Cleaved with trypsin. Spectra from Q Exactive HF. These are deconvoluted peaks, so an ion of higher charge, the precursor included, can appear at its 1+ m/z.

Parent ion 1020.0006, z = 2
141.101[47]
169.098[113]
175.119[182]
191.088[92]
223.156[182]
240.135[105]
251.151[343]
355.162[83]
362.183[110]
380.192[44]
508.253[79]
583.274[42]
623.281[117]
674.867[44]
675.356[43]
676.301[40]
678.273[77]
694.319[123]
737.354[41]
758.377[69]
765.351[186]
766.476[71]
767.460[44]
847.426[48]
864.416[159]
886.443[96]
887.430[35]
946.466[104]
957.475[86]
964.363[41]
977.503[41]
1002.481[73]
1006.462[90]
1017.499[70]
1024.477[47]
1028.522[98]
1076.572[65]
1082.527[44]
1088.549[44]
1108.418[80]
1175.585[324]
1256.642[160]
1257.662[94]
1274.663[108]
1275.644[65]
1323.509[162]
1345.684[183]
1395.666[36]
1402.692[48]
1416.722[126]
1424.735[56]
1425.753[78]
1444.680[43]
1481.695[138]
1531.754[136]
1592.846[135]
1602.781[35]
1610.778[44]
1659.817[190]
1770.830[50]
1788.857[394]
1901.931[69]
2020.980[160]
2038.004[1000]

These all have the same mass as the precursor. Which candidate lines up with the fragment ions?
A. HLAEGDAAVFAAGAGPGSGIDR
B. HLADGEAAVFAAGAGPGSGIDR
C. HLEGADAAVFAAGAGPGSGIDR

C (HLEGADAAVFAAGAGPGSGIDR). Count the b and y ions that match: 19 for A, 18 for B and 22 for C.

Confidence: 99%
Peak labels: 175.119 y1 | 758.377 y8 | 886.443 y10 | 957.475 y11 | 1028.522 y12 | 1175.585 y13 | 1274.663 y14 | 1345.684 y15 | 1416.722 y16 | 1531.754 y17 | 1602.781 y18 | 1659.817 y19 | 1788.857 y20 | 1901.931 y21 | 251.151 b2 | 380.192 b3 | 508.253 b5 | 623.281 b6 | 694.319 b7 | 765.351 b8 | 864.416 b9 | 1082.527 b11 | 1256.642 y14-18 | 1770.830 y20-18 | 362.183 b3-18 | 676.301 b7-18 | 223.156 a2